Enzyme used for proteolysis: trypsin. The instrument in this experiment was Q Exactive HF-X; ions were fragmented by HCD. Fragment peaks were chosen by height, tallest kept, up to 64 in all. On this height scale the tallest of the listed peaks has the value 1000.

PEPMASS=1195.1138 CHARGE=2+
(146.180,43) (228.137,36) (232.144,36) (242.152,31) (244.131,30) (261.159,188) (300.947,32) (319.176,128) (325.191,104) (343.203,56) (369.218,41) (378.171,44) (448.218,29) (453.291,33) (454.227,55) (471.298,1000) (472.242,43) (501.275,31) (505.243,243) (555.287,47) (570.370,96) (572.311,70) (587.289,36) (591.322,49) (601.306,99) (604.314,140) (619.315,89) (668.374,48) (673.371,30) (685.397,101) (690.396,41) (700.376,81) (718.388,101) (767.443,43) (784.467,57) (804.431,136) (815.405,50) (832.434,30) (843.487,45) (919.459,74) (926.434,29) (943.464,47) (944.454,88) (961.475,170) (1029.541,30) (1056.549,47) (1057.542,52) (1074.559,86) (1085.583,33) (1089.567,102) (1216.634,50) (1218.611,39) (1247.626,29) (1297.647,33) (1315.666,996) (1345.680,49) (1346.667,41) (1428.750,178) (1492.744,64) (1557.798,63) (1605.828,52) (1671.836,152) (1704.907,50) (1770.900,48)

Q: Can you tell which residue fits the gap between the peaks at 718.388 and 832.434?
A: Delta = 114.046; match: asparagine (N) (residue mass 114.043).

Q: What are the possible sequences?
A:
* AGLTEFVNELPEGLDSIVGESGR (99%)

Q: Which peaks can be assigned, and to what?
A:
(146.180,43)[n/a] (228.137,36)[n/a] (232.144,36)[y(2)] (242.152,31)[b(3)] (244.131,30)[n/a] (261.159,188)[n/a] (300.947,32)[n/a] (319.176,128)[y(3)] (325.191,104)[b(4)-H2O] (343.203,56)[b(4)] (369.218,41)[n/a] (378.171,44)[int(TEF)] (448.218,29)[y(4)] (453.291,33)[n/a] (454.227,55)[n/a] (471.298,1000)[n/a] (472.242,43)[b(5)] (501.275,31)[n/a] (505.243,243)[y(5)] (555.287,47)[n/a] (570.370,96)[n/a] (572.311,70)[n/a] (587.289,36)[y(6)-NH3] (591.322,49)[a(6)] (601.306,99)[b(6)-H2O] (604.314,140)[y(6)] (619.315,89)[b(6)] (668.374,48)[n/a] (673.371,30)[n/a] (685.397,101)[n/a] (690.396,41)[a(7)] (700.376,81)[b(7)-H2O] (718.388,101)[b(7)] (767.443,43)[n/a] (784.467,57)[n/a] (804.431,136)[y(8)] (815.405,50)[b(8)-NH3] (832.434,30)[b(8)] (843.487,45)[n/a] (919.459,74)[y(9)] (926.434,29)[n/a] (943.464,47)[b(9)-H2O] (944.454,88)[b(9)-NH3] (961.475,170)[b(9)] (1029.541,30)[n/a] (1056.549,47)[b(10)-H2O] (1057.542,52)[b(10)-NH3] (1074.559,86)[b(10)] (1085.583,33)[n/a] (1089.567,102)[y(11)] (1216.634,50)[n/a] (1218.611,39)[y(12)] (1247.626,29)[n/a] (1297.647,33)[y(13)-H2O] (1315.666,996)[y(13)] (1345.680,49)[n/a] (1346.667,41)[n/a] (1428.750,178)[y(14)] (1492.744,64)[n/a] (1557.798,63)[y(15)] (1605.828,52)[n/a] (1671.836,152)[y(16)] (1704.907,50)[n/a] (1770.900,48)[y(17)]
Probably co-isolated: AITTANIVLFEMNQSWVPINK (2+, m/z 1195.14): y(2) 261.159, y(4) 471.298, y(5) 570.370, b(6) 572.311, b(7) 685.397, b(8) 784.467, y(7) 843.487, y(9) 1085.583, y(10) 1216.634, y(11) 1345.680, y(12) 1492.744, y(13) 1605.828, y(14) 1704.907